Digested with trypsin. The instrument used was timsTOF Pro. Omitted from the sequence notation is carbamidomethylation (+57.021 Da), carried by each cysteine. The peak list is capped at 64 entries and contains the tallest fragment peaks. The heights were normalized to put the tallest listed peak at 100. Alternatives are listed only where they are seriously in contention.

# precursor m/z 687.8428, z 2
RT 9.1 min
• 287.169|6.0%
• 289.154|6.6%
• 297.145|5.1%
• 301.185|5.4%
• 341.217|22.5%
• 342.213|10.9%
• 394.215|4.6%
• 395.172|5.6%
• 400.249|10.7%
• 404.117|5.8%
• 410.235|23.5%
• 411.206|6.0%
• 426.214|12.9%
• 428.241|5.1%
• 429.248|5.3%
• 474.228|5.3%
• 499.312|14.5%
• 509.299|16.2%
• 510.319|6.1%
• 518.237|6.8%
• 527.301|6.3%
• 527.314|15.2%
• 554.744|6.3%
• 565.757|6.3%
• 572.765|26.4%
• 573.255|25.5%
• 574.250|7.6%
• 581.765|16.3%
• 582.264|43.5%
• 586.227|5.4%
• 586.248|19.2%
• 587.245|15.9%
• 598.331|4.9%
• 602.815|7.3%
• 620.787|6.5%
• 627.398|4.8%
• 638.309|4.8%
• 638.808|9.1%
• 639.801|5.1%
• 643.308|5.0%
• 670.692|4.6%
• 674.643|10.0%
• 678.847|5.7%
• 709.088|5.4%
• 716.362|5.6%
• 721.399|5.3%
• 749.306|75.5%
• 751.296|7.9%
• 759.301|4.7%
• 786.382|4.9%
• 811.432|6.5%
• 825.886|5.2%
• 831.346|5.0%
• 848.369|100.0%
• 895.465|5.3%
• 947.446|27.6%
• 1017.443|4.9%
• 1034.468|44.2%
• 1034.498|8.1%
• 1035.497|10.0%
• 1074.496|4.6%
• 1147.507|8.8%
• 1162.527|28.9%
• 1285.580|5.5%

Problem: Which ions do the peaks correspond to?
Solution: 289.154: y3; 426.214: y4; 586.248: y5; 749.306: y6; 848.369: y7; 947.446: y8; 474.228: y8++; 1034.498: y9; 1162.527: y10; 581.765: y10++; 638.309: y11++; 341.217: b3; 428.241: b4; 527.314: b5; 831.346: y7-NH3; 1017.443: y9-NH3; 572.765: y10-H2O++; 573.255: y10-NH3++; 410.235: b4-H2O; 509.299: b5-H2O; 400.249: a4; 678.847: precursor-H2O++; 1035.497: y9 iso1

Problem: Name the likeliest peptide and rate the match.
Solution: VIQSVVYCHGGR (very strong, 99%)

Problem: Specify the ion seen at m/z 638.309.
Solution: Identity of m/z 638.309: y11++ - the last 11 residues (IQSVVYCHGGR), charge 2+.

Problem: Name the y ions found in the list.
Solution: y3, y4, y5, y6, y7, y8, y9, y10 and y11.